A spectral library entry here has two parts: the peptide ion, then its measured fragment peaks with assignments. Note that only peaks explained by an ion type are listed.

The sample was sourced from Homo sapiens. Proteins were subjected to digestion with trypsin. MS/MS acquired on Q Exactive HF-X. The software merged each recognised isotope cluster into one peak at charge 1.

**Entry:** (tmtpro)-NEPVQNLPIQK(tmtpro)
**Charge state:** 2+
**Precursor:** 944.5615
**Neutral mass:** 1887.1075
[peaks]
183.15|4.07 "LP-CO internal"
211.14|2.66 "LP internal"
243.11|3.30 "QN internal"
305.21|24.83 "tag ion"
325.19|8.10 "PVQ internal"
339.20|2.46 "PIQ internal"
356.19|3.04 "QNL internal"
391.26|2.25 "a1"
419.26|26.13 "b1"
439.23|7.15 "PVQN internal"
451.32|50.64 "y1"
520.31|18.90 "a2"
548.30|54.23 "b2"
552.32|5.84 "PVQNL internal"
561.37|2.54 "y2-H2O"
562.35|9.15 "y2-NH3"
579.38|24.57 "y2"
645.35|10.97 "b3"
692.46|2.93 "y3"
716.43|11.55 "a4"
744.42|25.46 "b4"
772.49|3.26 "y4-NH3"
789.52|100.00 "y4"
872.48|8.67 "b5"
873.48|9.59 "b5+i"
902.60|7.27 "y5"
903.60|7.32 "y5+i"
958.53|5.94 "a6"
969.50|2.06 "b6-NH3"
970.50|2.48 "b6-NH3+i"
986.52|22.03 "b6"
987.53|26.60 "b6+i"
1016.64|8.14 "y6"
1071.61|9.53 "a7"
1082.59|10.60 "b7-NH3"
1099.61|50.67 "b7"
1127.68|3.83 "y7-NH3"
1340.83|7.81 "y9"
END
Probability correct: 0.99

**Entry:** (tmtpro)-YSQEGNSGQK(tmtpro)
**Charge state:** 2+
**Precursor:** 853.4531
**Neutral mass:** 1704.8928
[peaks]
305.21|23.43 "tag ion"
440.28|13.47 "a1"
451.32|33.49 "y1"
468.28|17.34 "b1"
555.31|11.86 "b2"
579.38|7.15 "y2"
636.40|19.26 "y3"
655.38|5.76 "a3"
683.37|16.70 "b3"
723.43|14.35 "y4"
784.42|5.02 "a4"
812.41|14.14 "b4"
837.48|7.53 "y5"
844.95|5.52 "precursor-NH3²⁺"
869.44|10.51 "b5"
894.50|18.29 "y6"
955.48|4.70 "a6"
983.48|7.55 "b6"
1023.54|13.98 "y7"
1070.51|6.60 "b7"
1127.53|5.12 "b8"
1238.63|13.41 "y9"
1255.59|5.51 "b9"
1705.90|100.00 "precursor"
END
Probability correct: 0.99

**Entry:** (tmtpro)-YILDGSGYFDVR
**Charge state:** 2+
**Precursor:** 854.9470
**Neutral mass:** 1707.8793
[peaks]
112.09|1.55 "immonium R-NH3"
120.08|4.98 "immonium F"
136.08|8.15 "immonium Y"
157.11|1.17 "y1-H2O"
158.09|4.17 "y1-NH3"
175.12|24.73 "y1"
256.18|1.17 "y2-H2O"
257.16|6.40 "y2-NH3"
263.10|1.02 "FD internal"
274.19|100.00 "y2"
305.21|6.38 "tag ion"
372.19|1.92 "y3-NH3"
389.22|1.87 "y3"
440.28|7.53 "a1"
468.28|18.99 "b1"
519.26|1.24 "y4-NH3"
553.37|2.60 "a2"
581.36|9.94 "b2"
694.45|5.44 "b3"
756.37|1.51 "y6"
809.47|9.90 "b4"
843.40|1.42 "y7"
866.49|1.80 "b5"
882.41|1.63 "y8-H2O"
883.40|1.74 "y8-NH3"
900.42|49.07 "y8"
953.53|1.73 "b6"
1010.55|4.82 "b7"
1015.45|4.47 "y9"
1128.53|4.97 "y10"
1145.62|1.48 "a8"
1173.61|1.84 "b8"
1241.62|6.57 "y11"
1435.71|4.27 "b10"
1708.89|14.37 "precursor"
END
Probability correct: 0.99